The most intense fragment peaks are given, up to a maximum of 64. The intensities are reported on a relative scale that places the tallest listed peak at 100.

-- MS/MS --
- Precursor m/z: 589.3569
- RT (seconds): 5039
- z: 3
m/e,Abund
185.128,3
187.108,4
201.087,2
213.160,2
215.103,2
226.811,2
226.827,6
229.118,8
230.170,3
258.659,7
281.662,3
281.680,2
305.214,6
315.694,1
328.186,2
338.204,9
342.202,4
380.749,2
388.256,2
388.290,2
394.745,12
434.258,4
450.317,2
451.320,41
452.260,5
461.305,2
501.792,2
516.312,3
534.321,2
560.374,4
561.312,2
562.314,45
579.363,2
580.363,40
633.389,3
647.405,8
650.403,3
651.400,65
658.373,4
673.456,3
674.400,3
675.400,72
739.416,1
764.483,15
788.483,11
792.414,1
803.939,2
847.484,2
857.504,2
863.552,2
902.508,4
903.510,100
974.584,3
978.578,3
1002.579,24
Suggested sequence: [TMTpro]-T[Formyl]QLIDVIAEK[TMTpro]
How sure: fairly high
Other possibilities: -
PTMs: a TMTpro tag on the N-terminus, formylation on T1 and a TMTpro tag on K10
Formula: C67[13C]14H138N14[15N]4O24
Monoisotopic mass: 1765.0482 Da
Bond coverage: 9 of 9
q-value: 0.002
Observed mass: 1765.049 Da
Order not shown by the fragments: none
Marked peaks: 903.510 b5+; 675.400 b3+; 651.400 y3+; 562.314 b2+; 451.320 y1+; 580.363 y2+; 1002.579 b6+; 764.483 y4+; 788.483 b4+; 229.118 int(ID); 647.405 a3+; 305.214 tag ion; 342.202 int(LID); 658.373 b3-NH3+; 434.258 b1+; 187.108 int(DV-CO); 978.578 y6+; 633.389 y3-H2O+; 185.128 int(IA); 974.584 a6+; 201.087 int(AE); 328.186 int(IDV); 215.103 int(DV); 281.680 y2-H2O++; 863.552 y5+; 534.321 a2+; 213.160 int(VI)

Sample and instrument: Proteolysis was carried out with trypsin. The instrument used was Orbitrap Fusion Lumos.